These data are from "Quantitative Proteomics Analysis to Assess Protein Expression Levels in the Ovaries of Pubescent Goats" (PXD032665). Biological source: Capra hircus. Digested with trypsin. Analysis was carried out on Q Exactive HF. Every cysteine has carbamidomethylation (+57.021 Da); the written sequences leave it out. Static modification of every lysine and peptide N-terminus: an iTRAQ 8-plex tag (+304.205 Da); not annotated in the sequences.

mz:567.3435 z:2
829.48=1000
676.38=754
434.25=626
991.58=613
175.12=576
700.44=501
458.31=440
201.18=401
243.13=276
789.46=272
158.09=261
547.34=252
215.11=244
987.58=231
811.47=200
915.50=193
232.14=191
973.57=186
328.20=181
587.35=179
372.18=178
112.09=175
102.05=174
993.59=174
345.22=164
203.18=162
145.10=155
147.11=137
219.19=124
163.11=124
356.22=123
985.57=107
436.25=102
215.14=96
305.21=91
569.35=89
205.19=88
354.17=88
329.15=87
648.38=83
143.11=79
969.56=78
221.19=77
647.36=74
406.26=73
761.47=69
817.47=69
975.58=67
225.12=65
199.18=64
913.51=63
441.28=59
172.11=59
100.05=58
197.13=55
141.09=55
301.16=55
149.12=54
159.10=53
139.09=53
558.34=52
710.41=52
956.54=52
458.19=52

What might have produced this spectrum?
1) ELELLGR (confidence 99%)

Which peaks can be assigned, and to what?
175.12 y(1) | 232.14 y(2) | 345.22 y(3) | 458.31 y(4) | 587.35 y(5) | 700.44 y(6) | 434.25 b(1) | 547.34 b(2) | 676.38 b(3) | 789.46 b(4) | 158.09 y(1)-17 | 215.11 y(2)-17 | 328.20 y(3)-17 | 441.28 y(4)-17 | 569.35 y(5)-18 | 406.26 a(1) | 648.38 a(3) | 761.47 a(4) | 558.34 parent-18(2+) | 215.14 internal LE-28 | 225.12 internal LE-18 | 243.13 internal LE | 356.22 internal LEL | 102.05 E immonium | 112.09 R-17 immonium | 305.21 whole tag

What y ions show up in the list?
y1, y2, y3, y4, y5 and y6.

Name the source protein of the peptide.
IF rod domain-containing protein (A0A8C2NGJ6), residues 153 to 159; number of other genes with the same peptide: 1.